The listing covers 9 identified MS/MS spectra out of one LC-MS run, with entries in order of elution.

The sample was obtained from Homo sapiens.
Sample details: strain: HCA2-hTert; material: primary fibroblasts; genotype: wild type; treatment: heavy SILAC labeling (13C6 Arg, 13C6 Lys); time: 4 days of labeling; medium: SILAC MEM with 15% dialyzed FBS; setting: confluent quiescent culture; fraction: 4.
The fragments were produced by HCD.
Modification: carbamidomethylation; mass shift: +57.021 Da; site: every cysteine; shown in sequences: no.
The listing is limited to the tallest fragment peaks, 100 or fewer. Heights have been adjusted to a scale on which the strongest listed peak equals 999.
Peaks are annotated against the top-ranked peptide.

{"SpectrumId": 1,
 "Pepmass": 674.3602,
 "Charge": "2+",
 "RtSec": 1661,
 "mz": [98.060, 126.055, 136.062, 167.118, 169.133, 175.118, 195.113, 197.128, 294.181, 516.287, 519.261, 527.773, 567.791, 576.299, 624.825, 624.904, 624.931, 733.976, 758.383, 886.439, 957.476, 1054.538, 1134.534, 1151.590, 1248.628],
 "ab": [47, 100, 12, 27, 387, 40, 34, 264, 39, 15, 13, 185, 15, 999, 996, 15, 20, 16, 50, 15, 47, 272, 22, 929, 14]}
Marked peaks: {"175.118": "y1 +R", "516.287": "y4 +NQV", "758.383": "y6 +NQ", "886.439": "y7 +Q", "957.476": "y8 +A", "1054.538": "y9 +P", "527.773": "y9^2+", "1151.590": "y10 +P", "576.299": "y10^2+", "624.825": "y11^2+ +P", "197.128": "b2 +VP", "294.181": "b3 +P", "519.261": "y9-NH3^2+", "567.791": "y10-NH3^2+", "169.133": "a2", "167.118": "PP-CO internal", "195.113": "PP internal"}
Suggested sequence: VPPPAQNQNQVR
How sure: 99%
Calculated monoisotopic mass: 1346.7055 Da

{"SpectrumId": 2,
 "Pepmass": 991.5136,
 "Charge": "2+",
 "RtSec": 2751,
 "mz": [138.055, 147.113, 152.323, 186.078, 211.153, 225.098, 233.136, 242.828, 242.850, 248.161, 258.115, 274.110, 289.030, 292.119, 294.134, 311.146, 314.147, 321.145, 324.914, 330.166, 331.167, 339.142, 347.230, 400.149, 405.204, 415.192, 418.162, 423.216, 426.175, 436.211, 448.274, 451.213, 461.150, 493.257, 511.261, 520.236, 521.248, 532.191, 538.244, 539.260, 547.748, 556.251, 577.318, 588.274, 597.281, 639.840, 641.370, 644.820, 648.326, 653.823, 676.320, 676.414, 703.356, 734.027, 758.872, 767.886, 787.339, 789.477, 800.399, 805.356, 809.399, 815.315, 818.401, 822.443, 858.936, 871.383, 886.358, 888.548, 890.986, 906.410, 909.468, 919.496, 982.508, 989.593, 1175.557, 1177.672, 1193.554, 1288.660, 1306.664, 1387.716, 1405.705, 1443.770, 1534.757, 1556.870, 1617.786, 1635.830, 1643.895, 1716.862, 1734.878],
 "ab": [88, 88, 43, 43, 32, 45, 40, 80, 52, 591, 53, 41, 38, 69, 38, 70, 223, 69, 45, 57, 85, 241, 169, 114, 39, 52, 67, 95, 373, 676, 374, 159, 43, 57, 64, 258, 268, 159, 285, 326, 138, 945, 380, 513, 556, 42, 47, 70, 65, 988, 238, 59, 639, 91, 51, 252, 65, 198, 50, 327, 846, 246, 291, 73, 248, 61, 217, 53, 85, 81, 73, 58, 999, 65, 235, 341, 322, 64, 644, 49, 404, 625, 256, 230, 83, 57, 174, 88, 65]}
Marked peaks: {"147.113": "y1 +K", "248.161": "y2 +T", "347.230": "y3 +V", "448.274": "y4 +T", "577.318": "y5 +E", "789.477": "y7 +LV", "888.548": "y8 +V", "989.593": "y9 +T", "1177.672": "y11 +TS", "1443.770": "y13 +HE", "1556.870": "y14 +L", "1643.895": "y15 +S", "822.443": "y15^2+", "890.986": "y16^2+ +H", "919.496": "y17^2+ +G", "339.142": "b4", "426.175": "b5 +S", "539.260": "b6 +L", "676.320": "b7 +H", "805.356": "b8 +E", "906.410": "b9 +T", "547.748": "b11^2+ +ST", "1193.554": "b12 +V", "597.281": "b12^2+", "1306.664": "b13 +L", "653.823": "b13^2+", "1405.705": "b14 +V", "703.356": "b14^2+", "1534.757": "b15 +E", "767.886": "b15^2+", "818.401": "b16^2+ +T", "1734.878": "b17 +V", "521.248": "b6-H2O", "787.339": "b8-H2O", "1175.557": "b12-H2O", "588.274": "b12-H2O^2+", "644.820": "b13-H2O^2+", "1387.716": "b14-H2O", "758.872": "b15-H2O^2+", "1617.786": "b16-H2O", "809.399": "b16-H2O^2+", "1716.862": "b17-H2O", "858.936": "b17-H2O^2+", "909.468": "b18-H2O^2+", "311.146": "a4", "511.261": "a6", "648.326": "a7", "982.508": "p-H2O^2+", "225.098": "HS internal", "330.166": "VET internal"}
Suggested sequence: SGGHSLHETSTVLVETVTK
How sure: 99%
Calculated monoisotopic mass: 1981.0116 Da

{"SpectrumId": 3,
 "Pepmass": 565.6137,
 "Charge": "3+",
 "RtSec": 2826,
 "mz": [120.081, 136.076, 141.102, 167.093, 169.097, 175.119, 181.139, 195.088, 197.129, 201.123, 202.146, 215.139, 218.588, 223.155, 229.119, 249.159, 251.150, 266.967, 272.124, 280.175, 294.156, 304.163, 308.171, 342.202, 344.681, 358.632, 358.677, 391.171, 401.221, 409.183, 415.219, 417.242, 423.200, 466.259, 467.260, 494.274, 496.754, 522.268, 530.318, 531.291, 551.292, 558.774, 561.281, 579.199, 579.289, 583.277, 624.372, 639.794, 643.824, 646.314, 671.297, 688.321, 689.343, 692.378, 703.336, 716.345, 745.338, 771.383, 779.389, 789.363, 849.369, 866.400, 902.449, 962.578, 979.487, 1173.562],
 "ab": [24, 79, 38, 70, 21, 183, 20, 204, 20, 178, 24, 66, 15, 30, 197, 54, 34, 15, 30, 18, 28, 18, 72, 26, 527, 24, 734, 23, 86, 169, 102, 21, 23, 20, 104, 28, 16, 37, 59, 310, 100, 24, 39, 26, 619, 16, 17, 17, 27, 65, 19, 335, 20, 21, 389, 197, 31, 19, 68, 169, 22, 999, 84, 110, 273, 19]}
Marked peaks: {"175.119": "y1 +R", "304.163": "y2 +E", "417.242": "y3 +L", "531.291": "y4 +N", "646.314": "y5 +D", "703.336": "y6 +G", "866.400": "y7 +Y", "979.487": "y8 +I", "558.774": "y9^2+ +H", "1173.562": "y10 +G", "643.824": "y11^2+ +L", "779.389": "y14^2+ +GVD", "195.088": "b2 +HG", "294.156": "b3 +V", "409.183": "b4 +D", "522.268": "b5 +L", "579.289": "b6 +G", "716.345": "b7 +H", "358.677": "b7^2+", "415.219": "b8^2+ +I", "496.754": "b9^2+ +Y", "639.794": "b12^2+ +GDN", "849.369": "y7-NH3", "391.171": "b4-H2O", "561.281": "b6-H2O", "167.093": "a2", "494.274": "a5", "551.292": "a6", "201.123": "DL-CO internal", "223.155": "HI-CO internal", "229.119": "DL internal", "251.150": "HI internal", "272.124": "GVD internal", "308.171": "LGH internal", "423.200": "DLGH internal", "136.076": "imm(Y)"}
Suggested sequence: HGVDLGHIYGDNLER
How sure: 99%
Calculated monoisotopic mass: 1693.8172 Da

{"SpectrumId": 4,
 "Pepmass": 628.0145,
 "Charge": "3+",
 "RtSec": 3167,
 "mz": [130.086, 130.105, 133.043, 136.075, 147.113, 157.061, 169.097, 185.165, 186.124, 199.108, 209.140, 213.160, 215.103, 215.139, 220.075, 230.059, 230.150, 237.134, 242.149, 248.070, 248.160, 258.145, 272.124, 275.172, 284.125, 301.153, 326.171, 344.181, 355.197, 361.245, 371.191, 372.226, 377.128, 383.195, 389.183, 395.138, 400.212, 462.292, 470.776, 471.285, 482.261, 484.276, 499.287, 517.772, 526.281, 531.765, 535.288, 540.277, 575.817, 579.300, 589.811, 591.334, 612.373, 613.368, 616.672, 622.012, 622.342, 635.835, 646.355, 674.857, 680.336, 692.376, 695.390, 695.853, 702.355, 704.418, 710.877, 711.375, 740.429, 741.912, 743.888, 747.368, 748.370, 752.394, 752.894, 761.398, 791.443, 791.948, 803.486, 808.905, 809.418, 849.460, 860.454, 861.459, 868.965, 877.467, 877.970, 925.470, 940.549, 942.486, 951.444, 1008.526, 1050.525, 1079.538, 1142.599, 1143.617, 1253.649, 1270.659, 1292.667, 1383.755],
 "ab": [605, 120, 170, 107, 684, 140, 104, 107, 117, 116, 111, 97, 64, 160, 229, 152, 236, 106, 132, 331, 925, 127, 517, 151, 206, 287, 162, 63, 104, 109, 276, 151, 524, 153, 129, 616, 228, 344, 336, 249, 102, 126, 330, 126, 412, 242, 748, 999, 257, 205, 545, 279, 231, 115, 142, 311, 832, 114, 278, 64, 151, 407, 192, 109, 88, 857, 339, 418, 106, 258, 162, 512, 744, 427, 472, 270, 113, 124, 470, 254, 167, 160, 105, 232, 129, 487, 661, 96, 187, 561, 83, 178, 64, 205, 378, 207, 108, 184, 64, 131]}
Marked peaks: {"147.113": "y1 +K", "248.160": "y2 +T", "361.245": "y3 +L", "462.292": "y4 +T", "591.334": "y5 +E", "704.418": "y6 +I", "803.486": "y7 +V", "940.549": "y8 +H", "470.776": "y8^2+", "1142.599": "y10 +SD", "1270.659": "y11 +Q", "635.835": "y11^2+", "1383.755": "y12 +L", "692.376": "y12^2+", "741.912": "y13^2+ +V", "791.443": "y14^2+ +V", "877.467": "y16^2+ +GD", "186.124": "b2 +KG", "301.153": "b3 +D", "499.287": "b5 +VV", "612.373": "b6 +L", "740.429": "b7 +Q", "942.486": "b9 +SD", "1079.538": "b10 +H", "540.277": "b10^2+", "589.811": "b11^2+ +V", "646.355": "b12^2+ +I", "710.877": "b13^2+ +E", "761.398": "b14^2+ +T", "130.086": "y1-NH3", "230.150": "y2-H2O", "1253.649": "y11-NH3", "868.965": "y16-NH3^2+", "169.097": "b2-NH3", "284.125": "b3-NH3", "383.195": "b4-NH3", "482.261": "b5-NH3", "925.470": "b9-NH3", "531.765": "b10-NH3^2+", "702.355": "b13-NH3^2+", "752.394": "b14-H2O^2+", "752.894": "b14-NH3^2+", "809.418": "b15-NH3^2+", "622.012": "p-H2O^3+", "622.342": "p-NH3^3+", "185.165": "VL-CO internal", "209.140": "HV-CO internal", "213.160": "VL internal", "215.103": "DV internal", "215.139": "TL internal", "237.134": "HV internal", "242.149": "LQ internal", "272.124": "GDV internal", "326.171": "IET-H2O internal", "344.181": "IET internal", "371.191": "GDVV internal", "711.375": "b13^2+ isotope", "791.948": "y14^2+ isotope", "877.970": "y16^2+ isotope"}
Suggested sequence: KGDVVLQSDHVIETLTK
How sure: 99%
Calculated monoisotopic mass: 1881.0207 Da

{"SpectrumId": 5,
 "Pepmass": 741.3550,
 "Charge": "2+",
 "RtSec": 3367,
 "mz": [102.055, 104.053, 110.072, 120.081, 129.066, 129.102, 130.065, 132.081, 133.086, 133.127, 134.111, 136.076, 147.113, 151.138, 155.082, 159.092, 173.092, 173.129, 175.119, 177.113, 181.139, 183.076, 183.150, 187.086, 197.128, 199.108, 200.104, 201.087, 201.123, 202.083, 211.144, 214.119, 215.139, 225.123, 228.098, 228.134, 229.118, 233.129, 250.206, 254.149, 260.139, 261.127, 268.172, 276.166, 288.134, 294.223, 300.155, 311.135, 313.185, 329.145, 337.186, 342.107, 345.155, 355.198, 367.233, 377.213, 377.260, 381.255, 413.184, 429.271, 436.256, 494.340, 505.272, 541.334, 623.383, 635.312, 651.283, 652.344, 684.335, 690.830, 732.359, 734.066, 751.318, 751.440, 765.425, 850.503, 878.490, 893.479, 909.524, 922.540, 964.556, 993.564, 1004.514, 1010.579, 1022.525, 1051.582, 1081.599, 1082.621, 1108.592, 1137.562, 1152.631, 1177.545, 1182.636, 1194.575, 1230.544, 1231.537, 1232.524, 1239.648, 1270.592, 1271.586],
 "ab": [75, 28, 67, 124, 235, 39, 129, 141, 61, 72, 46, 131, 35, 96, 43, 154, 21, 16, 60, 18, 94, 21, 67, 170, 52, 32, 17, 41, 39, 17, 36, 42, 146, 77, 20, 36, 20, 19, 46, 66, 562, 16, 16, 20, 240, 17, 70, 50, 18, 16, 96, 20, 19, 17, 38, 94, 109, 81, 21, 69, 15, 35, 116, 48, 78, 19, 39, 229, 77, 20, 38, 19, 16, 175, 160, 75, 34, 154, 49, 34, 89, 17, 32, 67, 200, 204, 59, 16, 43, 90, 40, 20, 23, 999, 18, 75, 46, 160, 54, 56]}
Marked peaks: {"175.119": "y1 +R", "276.166": "y2 +T", "377.213": "y3 +T", "505.272": "y4 +Q", "652.344": "y5 +F", "765.425": "y6 +L", "893.479": "y7 +Q", "1022.525": "y8 +E", "1137.562": "y9 +D", "1194.575": "y10 +G", "690.830": "y11^2+ +W", "288.134": "b2 +TW", "345.155": "b3 +G", "635.312": "y5-NH3", "1004.514": "y8-H2O", "1177.545": "y10-NH3", "260.139": "a2", "102.055": "imm(E)", "120.081": "imm(F)", "159.092": "imm(W)"}
Suggested sequence: TWGDEQLFQTTR
How sure: 99%
Calculated monoisotopic mass: 1480.6947 Da

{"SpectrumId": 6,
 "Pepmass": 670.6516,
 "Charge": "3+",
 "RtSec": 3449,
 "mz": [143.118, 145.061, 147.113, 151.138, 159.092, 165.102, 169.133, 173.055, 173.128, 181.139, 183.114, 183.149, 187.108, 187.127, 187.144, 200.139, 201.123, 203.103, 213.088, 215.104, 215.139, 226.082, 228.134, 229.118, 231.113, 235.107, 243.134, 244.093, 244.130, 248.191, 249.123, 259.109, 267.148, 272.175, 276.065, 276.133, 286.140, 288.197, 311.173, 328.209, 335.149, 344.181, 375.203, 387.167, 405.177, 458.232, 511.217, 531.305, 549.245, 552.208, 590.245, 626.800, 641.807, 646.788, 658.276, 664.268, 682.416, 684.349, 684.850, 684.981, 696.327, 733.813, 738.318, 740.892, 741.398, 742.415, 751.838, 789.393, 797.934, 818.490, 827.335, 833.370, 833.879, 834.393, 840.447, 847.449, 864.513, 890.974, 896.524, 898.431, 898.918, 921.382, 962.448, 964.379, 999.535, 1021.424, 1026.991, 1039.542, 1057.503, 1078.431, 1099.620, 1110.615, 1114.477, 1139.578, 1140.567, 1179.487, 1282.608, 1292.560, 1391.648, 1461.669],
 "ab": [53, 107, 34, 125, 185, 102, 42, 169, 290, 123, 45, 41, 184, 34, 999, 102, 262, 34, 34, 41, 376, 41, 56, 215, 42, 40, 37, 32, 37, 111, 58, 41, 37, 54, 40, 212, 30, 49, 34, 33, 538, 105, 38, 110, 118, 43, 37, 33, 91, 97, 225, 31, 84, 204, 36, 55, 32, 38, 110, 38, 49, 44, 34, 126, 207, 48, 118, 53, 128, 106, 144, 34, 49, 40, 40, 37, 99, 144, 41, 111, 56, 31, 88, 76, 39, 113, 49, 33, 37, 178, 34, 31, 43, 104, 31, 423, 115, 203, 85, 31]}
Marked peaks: {"335.149": "y2 +CR", "549.245": "y4 +VD", "664.268": "y5 +D", "827.335": "y6 +Y", "964.379": "y7 +H", "1021.424": "y8 +G", "511.217": "y8^2+", "1078.431": "y9 +G", "1179.487": "y10 +T", "590.245": "y10^2+", "1292.560": "y11 +I", "646.788": "y11^2+", "1391.648": "y12 +V", "696.327": "y12^2+", "833.879": "y14^2+ +FQ", "215.139": "b2 +TL", "344.181": "b3 +E", "751.838": "y13-NH3^2+", "187.144": "a2", "187.108": "DV-CO internal", "200.139": "QV-CO internal", "215.104": "DV internal", "228.134": "QV internal", "243.134": "LE internal", "276.065": "DC internal", "276.133": "FQ internal", "375.203": "FQV internal", "387.167": "EFQ-H2O internal", "405.177": "EFQ internal"}
Suggested sequence: TLEFQVITGGHYDVDCR
How sure: 99%
Calculated monoisotopic mass: 2008.9313 Da

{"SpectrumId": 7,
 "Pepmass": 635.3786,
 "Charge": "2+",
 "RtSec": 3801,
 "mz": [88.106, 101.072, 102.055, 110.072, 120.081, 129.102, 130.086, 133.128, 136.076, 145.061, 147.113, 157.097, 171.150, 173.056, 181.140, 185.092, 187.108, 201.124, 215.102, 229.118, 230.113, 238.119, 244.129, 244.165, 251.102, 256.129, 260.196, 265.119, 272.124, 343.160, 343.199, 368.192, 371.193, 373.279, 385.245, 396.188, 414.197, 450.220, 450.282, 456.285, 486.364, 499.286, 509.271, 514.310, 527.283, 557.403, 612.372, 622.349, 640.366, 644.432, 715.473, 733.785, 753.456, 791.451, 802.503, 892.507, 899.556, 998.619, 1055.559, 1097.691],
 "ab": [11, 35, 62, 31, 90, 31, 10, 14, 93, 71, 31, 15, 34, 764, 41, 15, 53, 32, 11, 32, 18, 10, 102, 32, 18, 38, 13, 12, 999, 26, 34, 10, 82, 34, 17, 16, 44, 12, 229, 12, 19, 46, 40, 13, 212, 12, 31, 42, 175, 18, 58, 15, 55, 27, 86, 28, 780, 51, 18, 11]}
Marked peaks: {"147.113": "y1 +K", "260.196": "y2 +I", "373.279": "y3 +I", "486.364": "y4 +L", "557.403": "y5 +A", "644.432": "y6 +S", "715.473": "y7 +A", "802.503": "y8 +S", "899.556": "y9 +P", "450.282": "y9^2+", "998.619": "y10 +V", "1097.691": "y11 +V", "173.056": "b1 +(carb)-E", "272.124": "b2 +V", "371.193": "b3 +V", "129.102": "y1-H2O", "130.086": "y1-NH3", "145.061": "a1", "244.129": "a2", "343.199": "a3", "157.097": "PS-CO internal", "185.092": "PS internal", "230.113": "ASA internal", "238.119": "PSA-H2O internal", "256.129": "PSA internal", "343.160": "PSAS internal", "385.245": "SALI internal", "414.197": "PSASA internal", "527.283": "PSASAL internal", "102.055": "imm(E)"}
Suggested sequence: (carb)-EVVPSASALIIK
How sure: 99%
Calculated monoisotopic mass: 1268.7340 Da

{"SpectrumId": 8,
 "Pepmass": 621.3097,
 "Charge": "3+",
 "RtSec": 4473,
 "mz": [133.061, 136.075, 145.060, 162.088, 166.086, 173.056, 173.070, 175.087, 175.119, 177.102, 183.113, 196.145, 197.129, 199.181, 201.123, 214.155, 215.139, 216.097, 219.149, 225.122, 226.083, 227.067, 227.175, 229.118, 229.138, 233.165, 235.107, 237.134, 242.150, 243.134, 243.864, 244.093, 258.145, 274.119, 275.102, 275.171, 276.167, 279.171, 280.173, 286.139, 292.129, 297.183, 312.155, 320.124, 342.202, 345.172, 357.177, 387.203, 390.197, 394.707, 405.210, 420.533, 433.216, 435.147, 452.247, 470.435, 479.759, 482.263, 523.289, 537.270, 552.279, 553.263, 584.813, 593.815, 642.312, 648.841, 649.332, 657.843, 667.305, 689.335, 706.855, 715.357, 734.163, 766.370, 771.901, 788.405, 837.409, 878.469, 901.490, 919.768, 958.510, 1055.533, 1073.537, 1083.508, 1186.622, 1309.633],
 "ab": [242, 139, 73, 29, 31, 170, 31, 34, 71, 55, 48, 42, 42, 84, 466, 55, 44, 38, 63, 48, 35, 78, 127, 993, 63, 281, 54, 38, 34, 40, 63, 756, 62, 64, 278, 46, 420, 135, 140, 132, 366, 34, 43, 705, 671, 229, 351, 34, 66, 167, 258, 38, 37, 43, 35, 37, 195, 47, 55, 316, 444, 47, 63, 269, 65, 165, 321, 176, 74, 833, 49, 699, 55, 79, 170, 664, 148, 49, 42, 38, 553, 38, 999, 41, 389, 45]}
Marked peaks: {"175.119": "y1 +R", "276.167": "y2 +T", "405.210": "y3 +E", "552.279": "y4 +F", "689.335": "y5 +H", "345.172": "y5^2+", "788.405": "y6 +V", "394.707": "y6^2+", "901.490": "y7 +I", "958.510": "y8 +G", "479.759": "y8^2+", "1073.537": "y9 +D", "537.270": "y9^2+", "1186.622": "y10 +I", "593.815": "y10^2+", "657.843": "y11^2+ +Q", "715.357": "y12^2+ +D", "771.901": "y13^2+ +I", "173.056": "b2 +N(deam)G", "320.124": "b3 +F", "387.203": "y3-H2O", "1055.533": "y9-H2O", "584.813": "y10-H2O^2+", "648.841": "y11-H2O^2+", "649.332": "y11-NH3^2+", "145.060": "a2", "292.129": "a3", "201.123": "ID-CO internal", "214.155": "QI-CO internal", "216.097": "DQ-CO internal", "229.118": "ID internal", "237.134": "VH internal", "242.150": "QI internal", "244.093": "DQ internal", "286.139": "IDG internal", "357.177": "IDQ internal"}
Suggested sequence: N(deam)GFIDQIDGIVHFETR
How sure: 99%
Calculated monoisotopic mass: 1860.9006 Da

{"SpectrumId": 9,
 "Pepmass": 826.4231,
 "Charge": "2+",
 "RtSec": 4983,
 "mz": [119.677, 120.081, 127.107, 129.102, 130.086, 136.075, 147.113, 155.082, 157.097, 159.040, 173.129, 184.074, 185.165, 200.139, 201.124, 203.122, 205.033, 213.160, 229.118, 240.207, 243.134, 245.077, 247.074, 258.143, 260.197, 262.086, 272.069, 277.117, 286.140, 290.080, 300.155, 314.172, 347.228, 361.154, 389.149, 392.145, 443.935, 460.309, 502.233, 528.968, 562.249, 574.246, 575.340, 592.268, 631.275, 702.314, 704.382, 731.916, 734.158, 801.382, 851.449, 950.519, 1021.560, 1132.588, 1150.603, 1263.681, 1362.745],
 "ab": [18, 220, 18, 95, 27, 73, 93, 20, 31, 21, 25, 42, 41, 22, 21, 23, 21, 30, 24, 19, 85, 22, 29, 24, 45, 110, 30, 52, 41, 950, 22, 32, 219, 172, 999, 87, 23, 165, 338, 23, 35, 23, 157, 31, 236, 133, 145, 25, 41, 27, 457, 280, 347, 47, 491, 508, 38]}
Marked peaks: {"147.113": "y1 +K", "260.197": "y2 +L", "347.228": "y3 +S", "460.309": "y4 +L", "575.340": "y5 +D", "704.382": "y6 +E", "851.449": "y7 +F", "950.519": "y8 +V", "1021.560": "y9 +A", "1150.603": "y10 +E", "1263.681": "y11 +I", "1362.745": "y12 +V", "159.040": "b1 +(carb)-D", "290.080": "b2 +M", "389.149": "b3 +V", "502.233": "b4 +I", "631.275": "b5 +E", "702.314": "b6 +A", "801.382": "b7 +V", "129.102": "y1-H2O", "130.086": "y1-NH3", "1132.588": "y10-H2O", "272.069": "b2-H2O", "262.086": "a2", "361.154": "a3", "173.129": "LS-CO internal", "185.165": "VI-CO internal", "201.124": "LS internal", "213.160": "VI internal", "229.118": "DL internal", "243.134": "IE internal", "245.077": "ED internal", "277.117": "FE internal", "300.155": "EAV internal", "314.172": "IEA internal", "392.145": "FED internal", "120.081": "imm(F)"}
Suggested sequence: (carb)-DMVIEAVFEDLSLK
How sure: 90%
Calculated monoisotopic mass: 1650.8175 Da